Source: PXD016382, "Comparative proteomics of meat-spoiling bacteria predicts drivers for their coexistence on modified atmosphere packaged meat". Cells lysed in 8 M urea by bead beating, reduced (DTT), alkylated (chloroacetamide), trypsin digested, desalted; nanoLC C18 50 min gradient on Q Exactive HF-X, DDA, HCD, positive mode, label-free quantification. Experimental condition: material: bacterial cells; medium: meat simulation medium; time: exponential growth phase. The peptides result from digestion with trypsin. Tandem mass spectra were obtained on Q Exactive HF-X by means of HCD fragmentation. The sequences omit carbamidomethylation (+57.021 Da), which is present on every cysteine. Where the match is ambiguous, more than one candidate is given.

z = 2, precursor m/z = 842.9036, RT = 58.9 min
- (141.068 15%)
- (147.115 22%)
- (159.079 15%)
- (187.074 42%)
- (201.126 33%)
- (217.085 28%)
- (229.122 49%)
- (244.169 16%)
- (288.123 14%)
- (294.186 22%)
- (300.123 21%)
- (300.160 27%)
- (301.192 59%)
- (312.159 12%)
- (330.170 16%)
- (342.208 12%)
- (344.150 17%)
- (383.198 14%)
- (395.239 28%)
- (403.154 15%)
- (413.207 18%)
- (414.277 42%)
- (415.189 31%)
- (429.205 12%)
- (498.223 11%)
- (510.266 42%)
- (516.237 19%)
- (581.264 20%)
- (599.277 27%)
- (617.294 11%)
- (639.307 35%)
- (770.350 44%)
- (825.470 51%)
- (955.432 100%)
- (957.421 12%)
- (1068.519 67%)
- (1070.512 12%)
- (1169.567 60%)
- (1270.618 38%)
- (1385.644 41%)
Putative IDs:
1) ADIDTTLNAMEDTFK [0.99]
Calculated mass: 1683.7662 Da
Intensity explained: 71%
Cleavages seen: 12 of 14
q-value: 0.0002
Observed mass: 1683.793 Da
Order taken from the database: A1-D2, N8-A9
Fragment assignments: 147.115 -> y1, 294.186 -> y2, 395.239 -> y3, 510.266 -> y4, 639.307 -> y5, 770.350 -> y6, 955.432 -> y8, 1068.519 -> y9, 1169.567 -> y10, 1270.618 -> y11, 1385.644 -> y12, 187.074 -> b2, 300.160 -> b3, 415.189 -> b4, 516.237 -> b5, 498.223 -> b5-H2O, 599.277 -> b6-H2O, 159.079 -> a2, 201.126 -> internal-DI-CO, 217.085 -> internal-DT, 229.122 -> internal-DI, 312.159 -> internal-IDT-H2O, 330.170 -> internal-IDT, 344.150 -> internal-DID